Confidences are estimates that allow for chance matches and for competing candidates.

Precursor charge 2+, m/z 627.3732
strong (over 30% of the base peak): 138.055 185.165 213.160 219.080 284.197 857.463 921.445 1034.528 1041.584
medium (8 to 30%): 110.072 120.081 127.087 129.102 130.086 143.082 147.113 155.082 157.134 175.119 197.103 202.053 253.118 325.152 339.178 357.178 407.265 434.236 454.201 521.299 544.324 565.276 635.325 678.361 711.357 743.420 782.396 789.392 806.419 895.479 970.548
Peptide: IVALNAQHFLK 99%
Modifications: none
Elemental formula: C59H96N16O14
Calculated monoisotopic mass: 1252.7292 Da
Matched intensity: 46%
Cleavages seen: 7 of 10
Species: Drosophila melanogaster
Observed mass: 1252.732 Da
Order not fixed by the main ion series: I1-V2, A6-Q7, F9-L10
Peak annotations: 110.072 (imm(H)); 120.081 (imm(F)); 129.102 (y_1-H2O+); 130.086 (y_1-NH3+); 147.113 (y_1+); 185.165 (a_2+); 213.160 (b_2+); 284.197 (b_3+); 407.265 (y_3+); 521.299 (y_9++); 544.324 (y_4+); 743.420 (y_6+); 857.463 (y_7+); 970.548 (y_8+); 1041.584 (y_9+)

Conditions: The sample was sourced from Drosophila melanogaster. Protease used: trypsin. Peptides were fragmented with HCD and the spectra were recorded on Q Exactive.